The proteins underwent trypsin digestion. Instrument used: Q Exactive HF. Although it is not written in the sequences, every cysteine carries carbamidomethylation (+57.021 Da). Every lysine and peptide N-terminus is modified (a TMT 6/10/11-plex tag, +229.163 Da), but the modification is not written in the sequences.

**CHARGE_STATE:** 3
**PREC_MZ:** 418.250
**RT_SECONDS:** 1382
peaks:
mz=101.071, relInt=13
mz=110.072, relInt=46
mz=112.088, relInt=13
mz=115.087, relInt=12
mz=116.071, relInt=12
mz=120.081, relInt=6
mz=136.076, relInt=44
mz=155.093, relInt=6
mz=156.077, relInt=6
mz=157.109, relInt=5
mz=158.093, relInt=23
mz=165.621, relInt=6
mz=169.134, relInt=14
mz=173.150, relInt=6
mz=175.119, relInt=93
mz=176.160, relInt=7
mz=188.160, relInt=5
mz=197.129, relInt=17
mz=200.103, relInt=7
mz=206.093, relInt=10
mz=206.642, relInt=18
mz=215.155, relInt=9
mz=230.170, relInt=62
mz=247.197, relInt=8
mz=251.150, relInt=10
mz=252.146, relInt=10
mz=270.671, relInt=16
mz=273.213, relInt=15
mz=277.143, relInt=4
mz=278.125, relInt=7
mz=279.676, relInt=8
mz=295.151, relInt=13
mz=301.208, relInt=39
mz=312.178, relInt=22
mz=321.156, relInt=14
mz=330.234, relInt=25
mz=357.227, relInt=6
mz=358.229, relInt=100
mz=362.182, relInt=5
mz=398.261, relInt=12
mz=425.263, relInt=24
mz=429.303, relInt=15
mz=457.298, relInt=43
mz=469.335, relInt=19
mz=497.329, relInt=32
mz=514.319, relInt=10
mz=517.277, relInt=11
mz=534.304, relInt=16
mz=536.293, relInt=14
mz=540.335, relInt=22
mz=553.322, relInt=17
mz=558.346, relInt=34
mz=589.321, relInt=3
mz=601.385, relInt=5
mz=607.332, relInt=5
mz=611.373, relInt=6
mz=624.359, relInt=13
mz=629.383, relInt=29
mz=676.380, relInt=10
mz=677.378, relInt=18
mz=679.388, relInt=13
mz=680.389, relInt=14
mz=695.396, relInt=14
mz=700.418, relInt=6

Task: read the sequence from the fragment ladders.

A neutral mass of 1251.728 Da follows from the precursor at m/z 418.250 with charge 3+.

y ions, from the C-terminus, starting at water plus a proton (19.018):
y1 175.119: +156.101 = R
y2 312.178: +137.059 = H
y3 425.263: +113.085 = L/I
y4 553.322: +128.059 = Q
y5 624.359: +71.037 = A
y6 695.396: +71.037 = A
Last y ion to whole peptide (MH+): 557.34 = an open gap

b ladder as read from the N-terminus, with a proton (1.007) as the base:
b1 358.229: +357.222 = Q with the terminal +229.16
b2 457.298: +99.069 = V
b3 558.346: +101.048 = T
b4 629.383: +71.037 = A
b5 700.418: +71.035 = A

The peptide assignment is QVTAAQLHR, for which the calculated mass is 1251.725 Da. Telling L from I takes more than these masses.

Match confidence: secure, 99%
Matched peaks: 101.071 Imm-Q; 110.072 Imm-H; 112.088 Imm-R-NH3; 157.109 y1-H2O; 158.093 y1-NH3; 175.119 y1; 200.103 internal-AQ; 230.170 tag ion; 251.150 internal-LH; 295.151 y2-NH3; 312.178 y2; 330.234 a1; 358.229 b1; 425.263 y3; 429.303 a2; 457.298 b2; 536.293 y4-NH3; 540.335 b3-H2O; 553.322 y4; 558.346 b3; 601.385 a4; 607.332 y5-NH3; 611.373 b4-H2O; 624.359 y5; 629.383 b4; 695.396 y6; 700.418 b5